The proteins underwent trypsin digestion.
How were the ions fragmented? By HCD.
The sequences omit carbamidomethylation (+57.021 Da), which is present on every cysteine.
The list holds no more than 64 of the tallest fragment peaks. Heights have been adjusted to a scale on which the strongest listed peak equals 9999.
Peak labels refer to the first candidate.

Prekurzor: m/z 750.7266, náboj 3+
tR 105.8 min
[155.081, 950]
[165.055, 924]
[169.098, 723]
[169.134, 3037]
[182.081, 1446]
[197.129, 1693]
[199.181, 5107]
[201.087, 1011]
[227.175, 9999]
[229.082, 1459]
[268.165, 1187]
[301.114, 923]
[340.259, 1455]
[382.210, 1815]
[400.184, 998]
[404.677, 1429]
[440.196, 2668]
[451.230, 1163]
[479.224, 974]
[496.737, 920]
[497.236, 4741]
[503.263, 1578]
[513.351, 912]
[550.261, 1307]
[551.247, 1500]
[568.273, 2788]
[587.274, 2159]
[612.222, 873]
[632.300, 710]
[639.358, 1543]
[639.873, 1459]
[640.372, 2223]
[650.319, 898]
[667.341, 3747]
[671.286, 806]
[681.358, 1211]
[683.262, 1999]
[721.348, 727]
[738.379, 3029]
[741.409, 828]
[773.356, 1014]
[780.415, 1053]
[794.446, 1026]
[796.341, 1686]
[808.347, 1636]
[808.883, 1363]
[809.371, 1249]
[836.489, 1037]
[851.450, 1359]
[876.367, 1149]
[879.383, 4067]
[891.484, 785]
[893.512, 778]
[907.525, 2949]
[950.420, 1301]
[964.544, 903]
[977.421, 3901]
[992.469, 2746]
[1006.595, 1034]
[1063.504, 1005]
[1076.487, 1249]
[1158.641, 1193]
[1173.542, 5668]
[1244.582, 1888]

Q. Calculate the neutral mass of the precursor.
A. The value is 2249.158 Da, the product of (m/z − 1.00728) and 3.

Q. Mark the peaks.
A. 182.081: y1 | 199.181: a2 | 227.175: b2 | 268.165: internal IPG | 301.114: internal NDA | 340.259: b3 | 382.210: internal PGIN | 400.184: internal GIND | 451.230: internal EHAL | 497.236: internal PGIND | 503.263: y4 | 568.273: internal PGINDA | 587.274: y10^2 | 632.300: y5 | 671.286: internal PVTDEE | 836.489: b8 | 876.367: y7 | 907.525: b9 | 977.421: y8 | 1006.595: b10 | 1076.487: y9 | 1173.542: y10 | 1244.582: y11

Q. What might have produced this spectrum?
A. ILIPGINDAVAPVTDEEHALY
Conf.: secure, 99%

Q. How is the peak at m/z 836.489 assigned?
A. The ion b8 accounts for m/z 836.489: the first 8 residues (ILIPGIND), charge 1+.

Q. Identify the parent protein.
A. Cytosolic non-specific dipeptidase (Cndp2, Q9D1A2), residues 257 to 277.